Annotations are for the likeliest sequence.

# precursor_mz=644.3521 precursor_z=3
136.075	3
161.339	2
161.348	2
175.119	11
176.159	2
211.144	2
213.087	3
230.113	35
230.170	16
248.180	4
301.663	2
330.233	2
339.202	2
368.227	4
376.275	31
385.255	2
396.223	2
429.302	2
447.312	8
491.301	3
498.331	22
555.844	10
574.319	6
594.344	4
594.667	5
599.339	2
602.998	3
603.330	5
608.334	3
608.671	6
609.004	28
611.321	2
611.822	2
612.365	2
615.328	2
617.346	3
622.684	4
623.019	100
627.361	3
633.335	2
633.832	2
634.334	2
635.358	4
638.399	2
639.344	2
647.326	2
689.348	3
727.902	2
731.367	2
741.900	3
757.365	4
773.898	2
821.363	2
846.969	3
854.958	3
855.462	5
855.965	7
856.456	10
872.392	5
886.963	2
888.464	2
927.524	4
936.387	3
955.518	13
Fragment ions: 175.119 -> y_1 +R, 385.255 -> y_3 +PL, 638.399 -> y_6 +PGV, 498.331 -> y_7++ +K(+229.16), 555.844 -> y_8++ +D, 821.363 -> b_5, 936.387 -> b_6 +D, 647.326 -> b_7++ +K(+229.16), 773.898 -> b_10++ +PGV, 368.227 -> y_3-NH3, 757.365 -> b_5-CH4SO, 872.392 -> b_6-CH4SO, 623.019 -> prec-CH4SO+++, 230.170 -> cleaved tag
Peptide call: (+229.16)-M(+15.99)QNSDDK(+229.16)PGVPLR
Estimated confidence: highly likely
Error: -0.2 ppm | Share of listed intensity explained: 42% | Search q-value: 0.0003 | Source protein: Acetate--CoA ligase (acs, A0ABX6NGL9) | Protein positions: 1-13 | Taxon: Oceanidesulfovibrio marinus | Neutral mass: 1930.034 Da | Stretches of unproven order: M1-D5, P8-V10, P11-L12

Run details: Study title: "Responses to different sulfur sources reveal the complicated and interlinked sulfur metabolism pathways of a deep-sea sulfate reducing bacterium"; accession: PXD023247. The sample originates from Oceanidesulfovibrio marinus. Sample details: run type: fraction series; strain: CS1; material: cells. Enzyme used for proteolysis: trypsin. These are HCD spectra acquired on Q Exactive Plus.